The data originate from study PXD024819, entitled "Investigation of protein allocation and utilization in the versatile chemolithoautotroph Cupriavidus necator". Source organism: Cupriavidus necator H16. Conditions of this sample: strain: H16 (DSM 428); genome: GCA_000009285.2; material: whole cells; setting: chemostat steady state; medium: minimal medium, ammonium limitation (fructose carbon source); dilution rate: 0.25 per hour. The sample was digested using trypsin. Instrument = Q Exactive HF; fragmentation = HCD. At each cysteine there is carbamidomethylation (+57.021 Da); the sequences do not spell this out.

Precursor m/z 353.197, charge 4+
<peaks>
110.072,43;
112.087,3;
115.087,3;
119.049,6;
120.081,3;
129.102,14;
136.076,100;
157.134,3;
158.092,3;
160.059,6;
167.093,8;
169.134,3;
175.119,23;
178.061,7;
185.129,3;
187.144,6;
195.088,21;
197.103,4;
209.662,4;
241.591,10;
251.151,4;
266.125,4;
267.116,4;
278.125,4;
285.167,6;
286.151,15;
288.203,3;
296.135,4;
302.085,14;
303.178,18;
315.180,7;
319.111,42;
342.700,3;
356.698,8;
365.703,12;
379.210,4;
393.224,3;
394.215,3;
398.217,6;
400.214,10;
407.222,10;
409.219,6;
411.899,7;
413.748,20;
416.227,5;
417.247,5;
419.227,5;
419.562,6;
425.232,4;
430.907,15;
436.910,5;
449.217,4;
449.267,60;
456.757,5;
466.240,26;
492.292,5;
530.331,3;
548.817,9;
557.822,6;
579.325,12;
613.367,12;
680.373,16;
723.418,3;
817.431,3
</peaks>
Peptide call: TGHALLHTLYQR 0.99
Molecular formula: C63H100N20O17; Calculated mass: 1408.7575 Da; Intensity explained: 58%; Organism: Cupriavidus necator; Measured neutral mass: 1408.759 Da
Annotation: {"y1": 175.119, "y2": 303.178, "y3": 466.240, "y4": 579.325, "y5": 680.373, "y6": 817.431, "y6++": 409.219, "y9++": 557.822, "y11+++": 436.910, "b3": 296.135, "b7++": 365.703, "b8++": 416.227, "y1-NH3": 158.092, "y2-H2O": 285.167, "y2-NH3": 286.151, "y3-NH3": 449.217, "y6-H2O++": 400.214, "y7-H2O++": 456.757, "y9-H2O++": 548.817, "b3-H2O": 278.125, "b7-H2O++": 356.698, "b8-H2O++": 407.222, "internal AL-CO": 157.134, "internal GH-CO": 167.093, "internal AL": 185.129, "internal GH": 195.088, "internal LH": 251.151, "internal GHA": 266.125, "internal GHAL": 379.210, "immonium H": 110.072, "immonium R-NH3": 112.087, "immonium Y": 136.076}